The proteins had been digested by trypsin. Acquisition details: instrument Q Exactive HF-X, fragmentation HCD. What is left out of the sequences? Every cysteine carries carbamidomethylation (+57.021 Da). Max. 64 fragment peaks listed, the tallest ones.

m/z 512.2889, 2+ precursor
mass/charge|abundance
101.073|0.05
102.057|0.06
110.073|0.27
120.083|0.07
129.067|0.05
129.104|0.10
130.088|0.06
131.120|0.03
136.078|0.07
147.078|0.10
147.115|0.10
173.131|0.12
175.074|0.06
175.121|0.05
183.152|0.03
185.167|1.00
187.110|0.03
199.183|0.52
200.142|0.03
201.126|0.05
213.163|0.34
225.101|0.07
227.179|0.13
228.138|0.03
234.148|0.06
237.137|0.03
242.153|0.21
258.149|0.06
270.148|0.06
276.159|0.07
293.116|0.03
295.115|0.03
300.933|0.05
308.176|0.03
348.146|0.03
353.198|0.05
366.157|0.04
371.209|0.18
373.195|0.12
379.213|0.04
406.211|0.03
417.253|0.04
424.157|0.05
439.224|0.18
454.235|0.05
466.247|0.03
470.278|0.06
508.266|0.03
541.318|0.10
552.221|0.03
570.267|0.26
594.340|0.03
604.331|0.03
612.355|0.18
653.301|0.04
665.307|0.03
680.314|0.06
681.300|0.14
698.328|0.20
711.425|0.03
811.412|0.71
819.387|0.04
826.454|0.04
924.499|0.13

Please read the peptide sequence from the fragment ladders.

Precursor m/z = 512.2889, charge = 2+, neutral mass = 1022.563 Da.

y series, C-terminal end first, starting from the mass of water plus a proton (19.018):
y1 147.115: +128.097 = K
y2 276.159: +129.044 = E
y3 439.224: +163.065 = Y
y4 570.267: +131.043 = M
y5 698.328: +128.061 = Q
y6 811.412: +113.084 = L/I
y7 924.499: +113.087 = L/I
Final y -> MH+: 99.07 = V

VIIQMYEK, calculated mass 1022.547 Da, is the peptide that was matched. The steps do not tell L from I, so the letters chosen there are not shown by the ladders.

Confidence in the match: almost certain
Annotation:
101.073,Imm-Q
102.057,Imm-E
129.104,y1-H2O
130.088,y1-NH3
136.078,Imm-Y
147.115,y1
185.167,a2
199.183,int. II-CO
213.163,b2
227.179,int. II
242.153,int. IQ
258.149,y2-H2O
276.159,y2
293.116,int. YE
295.115,int. MY
373.195,int. IQM
406.211,y6^2
424.157,int. MYE
439.224,y3
454.235,y7-NH3^2
552.221,int. QMYE
570.267,y4
680.314,y5-H2O
681.300,y5-NH3
698.328,y5
811.412,y6
924.499,y7